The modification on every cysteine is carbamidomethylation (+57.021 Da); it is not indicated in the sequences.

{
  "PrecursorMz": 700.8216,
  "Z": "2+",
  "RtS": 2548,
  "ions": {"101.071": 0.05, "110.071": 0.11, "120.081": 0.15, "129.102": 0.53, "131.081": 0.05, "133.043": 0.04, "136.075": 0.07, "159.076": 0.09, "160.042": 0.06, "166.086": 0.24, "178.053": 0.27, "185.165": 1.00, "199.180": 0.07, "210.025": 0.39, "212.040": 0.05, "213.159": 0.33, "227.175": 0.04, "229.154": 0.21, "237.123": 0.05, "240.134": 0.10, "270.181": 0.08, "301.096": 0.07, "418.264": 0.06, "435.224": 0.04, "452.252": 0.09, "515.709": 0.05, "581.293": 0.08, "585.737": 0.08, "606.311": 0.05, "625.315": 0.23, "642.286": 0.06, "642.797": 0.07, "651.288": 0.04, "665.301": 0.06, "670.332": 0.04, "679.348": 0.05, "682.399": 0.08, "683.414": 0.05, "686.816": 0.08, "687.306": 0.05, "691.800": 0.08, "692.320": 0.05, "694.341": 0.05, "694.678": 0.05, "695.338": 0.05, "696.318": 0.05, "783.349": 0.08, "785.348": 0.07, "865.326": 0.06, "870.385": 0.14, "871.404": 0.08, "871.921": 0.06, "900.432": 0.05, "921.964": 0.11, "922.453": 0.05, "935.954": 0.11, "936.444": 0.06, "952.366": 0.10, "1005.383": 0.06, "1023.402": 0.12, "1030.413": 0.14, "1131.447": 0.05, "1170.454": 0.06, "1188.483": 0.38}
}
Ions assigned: y1 +F = 166.086, y2 +A = 237.123, y4 +KS = 452.252, y5 +E = 581.293, y6 +D = 696.318, y7 +S = 783.349, y8 +S = 870.385, y9 +C = 1030.413, y9++ = 515.709, y11 +GT = 1188.483, y12++ +I = 651.288, b2 +VI = 213.159, b3 +G = 270.181, y4-NH3 = 435.224, y11-H2O++ = 585.737, y12-H2O++ = 642.286, b7-H2O = 687.306, a2 = 185.165, internal-GT-CO = 131.081, internal-GT = 159.076, imm. F = 120.081, imm. C(cam) = 133.043
Match: VIGTCSSDEKSAF
P(correct): 99%
Monoisotopic mass: 1399.6289 Da; Error: -0.2 ppm; Matched intensity: 45%; Bonds covered: 11 of 12; Organism: Homo sapiens; Cleavage: one end was not made by the enzyme; Stretches of unproven order: K10-S11

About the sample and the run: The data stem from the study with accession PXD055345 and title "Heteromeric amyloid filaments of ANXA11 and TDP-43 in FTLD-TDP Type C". The sample derives from Homo sapiens. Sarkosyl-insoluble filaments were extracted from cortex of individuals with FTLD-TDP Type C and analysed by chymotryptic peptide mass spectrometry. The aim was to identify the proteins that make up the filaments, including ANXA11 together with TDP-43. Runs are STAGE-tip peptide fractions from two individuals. Sample conditions: material: prefrontal cortex, sarkosyl-insoluble filament extract; clinical group: FTLD-TDP type C; extract: sarkosyl-insoluble, chymotrypsin digest; fraction: 2. The proteins had been digested by chymotrypsin. Acquired on Q Exactive Plus with HCD.